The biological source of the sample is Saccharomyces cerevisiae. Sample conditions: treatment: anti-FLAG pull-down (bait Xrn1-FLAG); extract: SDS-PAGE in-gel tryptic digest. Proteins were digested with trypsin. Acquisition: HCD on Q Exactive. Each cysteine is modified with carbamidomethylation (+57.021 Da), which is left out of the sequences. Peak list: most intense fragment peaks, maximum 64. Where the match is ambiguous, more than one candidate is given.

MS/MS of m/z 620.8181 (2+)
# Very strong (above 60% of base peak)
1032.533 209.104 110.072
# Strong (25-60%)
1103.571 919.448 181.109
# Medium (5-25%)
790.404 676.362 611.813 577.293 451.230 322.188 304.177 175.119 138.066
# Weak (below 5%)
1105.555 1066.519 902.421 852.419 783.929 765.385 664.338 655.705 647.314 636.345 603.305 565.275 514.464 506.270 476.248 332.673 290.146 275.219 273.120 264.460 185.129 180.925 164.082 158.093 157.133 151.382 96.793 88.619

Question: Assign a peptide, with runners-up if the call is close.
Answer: HALENVTSVDR, probability 99%

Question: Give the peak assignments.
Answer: 175.119: y_1; 290.146: y_2; 476.248: y_4; 577.293: y_5; 676.362: y_6; 790.404: y_7; 919.448: y_8; 1032.533: y_9; 1103.571: y_10; 209.104: b_2; 322.188: b_3; 451.230: b_4; 565.275: b_5; 664.338: b_6; 332.673: b_6(2+); 765.385: b_7; 852.419: b_8; 1066.519: b_10; 158.093: y_1-NH3; 273.120: y_2-NH3; 902.421: y_8-NH3; 304.177: b_3-H2O; 647.314: b_6-NH3; 181.109: a_2; 636.345: a_6; 611.813: p-H2O(2+); 157.133: int(AL-CO); 185.129: int(AL); 110.072: imm H

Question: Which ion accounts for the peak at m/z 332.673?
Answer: The identity of the m/z 332.673 peak is b_6(2+): the first 6 residues (HALENV), charge 2+.